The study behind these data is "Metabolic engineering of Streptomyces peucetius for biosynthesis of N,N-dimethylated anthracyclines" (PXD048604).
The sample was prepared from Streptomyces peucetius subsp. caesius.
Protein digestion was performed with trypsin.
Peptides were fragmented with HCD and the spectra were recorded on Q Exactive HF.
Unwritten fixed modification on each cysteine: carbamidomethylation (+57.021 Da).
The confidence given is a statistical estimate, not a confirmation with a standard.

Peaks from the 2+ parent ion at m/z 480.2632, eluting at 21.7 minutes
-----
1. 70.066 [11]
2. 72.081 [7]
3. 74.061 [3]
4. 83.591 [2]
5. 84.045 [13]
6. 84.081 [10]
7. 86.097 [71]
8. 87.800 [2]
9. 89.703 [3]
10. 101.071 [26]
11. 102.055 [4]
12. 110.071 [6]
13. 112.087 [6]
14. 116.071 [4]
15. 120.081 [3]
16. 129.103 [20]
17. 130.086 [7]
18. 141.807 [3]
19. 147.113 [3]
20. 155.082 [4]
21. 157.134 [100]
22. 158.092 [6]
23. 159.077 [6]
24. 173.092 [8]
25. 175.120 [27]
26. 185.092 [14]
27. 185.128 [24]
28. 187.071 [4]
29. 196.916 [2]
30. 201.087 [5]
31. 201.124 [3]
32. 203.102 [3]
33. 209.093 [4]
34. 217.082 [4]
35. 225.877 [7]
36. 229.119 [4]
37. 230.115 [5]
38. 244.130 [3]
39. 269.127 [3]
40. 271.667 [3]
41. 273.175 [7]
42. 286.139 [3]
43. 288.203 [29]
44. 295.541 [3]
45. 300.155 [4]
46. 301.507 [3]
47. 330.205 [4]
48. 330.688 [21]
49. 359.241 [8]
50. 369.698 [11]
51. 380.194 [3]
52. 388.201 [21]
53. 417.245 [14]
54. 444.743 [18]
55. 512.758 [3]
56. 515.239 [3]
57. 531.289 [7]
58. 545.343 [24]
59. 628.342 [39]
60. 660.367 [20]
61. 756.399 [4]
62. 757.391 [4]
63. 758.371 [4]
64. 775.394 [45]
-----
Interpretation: ALDDKELR 99%
Calculated mass: 958.5084 Da | Matched intensity: 65% | Bonds covered: 7 of 7 | Precursor neutral mass: 958.512 Da | Stretches of unproven order: none
Peak assignments: 157.134 (a2); 86.097 (imm(L/I)); 775.394 (y6); 288.203 (y2); 175.120 (y1); 545.343 (y4); 185.128 (b2); 330.688 (y5++); 388.201 (y6++); 660.367 (y5); 444.743 (y7++); 417.245 (y3); 84.045 (imm(E-H2O)); 84.081 (imm(K-NH3)); 273.175 (y4++); 158.092 (y1-NH3); 112.087 (imm(R-NH3)); 758.371 (y6-NH3); 757.391 (y6-H2O); 102.055 (imm(E)); 229.119 (int LD); 300.155 (b3); 244.130 (int DK); 201.124 (int LD-CO)
Further peaks fit a co-eluting peptide: TTQPGDALR, charge 2, m/z 479.75; its peaks: 203.102 (b2); 359.241 (y3); 531.289 (y5); 628.342 (y6); 756.399 (y7)